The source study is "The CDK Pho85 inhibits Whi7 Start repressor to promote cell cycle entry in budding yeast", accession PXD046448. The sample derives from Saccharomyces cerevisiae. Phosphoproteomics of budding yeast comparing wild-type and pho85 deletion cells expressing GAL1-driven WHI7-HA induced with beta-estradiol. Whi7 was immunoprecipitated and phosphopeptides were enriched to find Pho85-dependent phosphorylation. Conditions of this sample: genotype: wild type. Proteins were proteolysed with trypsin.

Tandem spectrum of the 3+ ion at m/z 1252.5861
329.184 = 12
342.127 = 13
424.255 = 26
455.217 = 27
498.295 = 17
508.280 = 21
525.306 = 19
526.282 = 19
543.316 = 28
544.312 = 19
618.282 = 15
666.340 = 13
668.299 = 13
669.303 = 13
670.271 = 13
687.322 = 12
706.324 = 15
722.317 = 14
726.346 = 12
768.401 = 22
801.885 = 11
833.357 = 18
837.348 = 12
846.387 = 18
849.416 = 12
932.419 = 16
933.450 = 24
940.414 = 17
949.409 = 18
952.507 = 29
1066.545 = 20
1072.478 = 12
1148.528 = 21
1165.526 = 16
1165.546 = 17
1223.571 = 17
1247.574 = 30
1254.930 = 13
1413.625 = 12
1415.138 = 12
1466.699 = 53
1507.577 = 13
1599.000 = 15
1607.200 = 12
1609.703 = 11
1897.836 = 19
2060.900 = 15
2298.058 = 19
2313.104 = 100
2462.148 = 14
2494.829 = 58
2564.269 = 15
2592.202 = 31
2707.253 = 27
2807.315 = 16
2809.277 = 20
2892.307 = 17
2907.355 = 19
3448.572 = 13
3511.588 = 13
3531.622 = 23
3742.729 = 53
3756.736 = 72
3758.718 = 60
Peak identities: 666.340: y5 | 952.507: y8 +GKT | 1066.545: y9 +N | 2313.104: y19 | 2807.315: y23 | 1607.200: y26++ +C[+57.0215]M[+15.9949]V | 329.184: b3 +QVT | 543.316: b5 +LT | 1165.526: b10 | 1897.836: b16 | 2060.900: b17 +Y | 1148.528: y19-NH3++ | 3511.588: y29-NH3 | 424.255: b4-H2O | 525.306: b5-H2O | 526.282: b5-NH3 | 833.357: b7-NH3 | 932.419: b8-NH3 | 342.127: internal-PED | 455.217: internal-PEDI
Possible sequences:
- QVTLTC[+57.0215]M[+15.9949]VTDFMPEDIYVEWTNNGKTELNYK: 85%
PTMs: carbamidomethylation on C6 and oxidation on M7
Formula: C165H251N39O55S3
Calculated monoisotopic mass: 3754.7205 Da
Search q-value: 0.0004
Stretches of unproven order: Q1-T3, L4-T5, C6-V8, T9-D10, F11-M12, P13-I16, V18-N22, G24-T26, E27-K31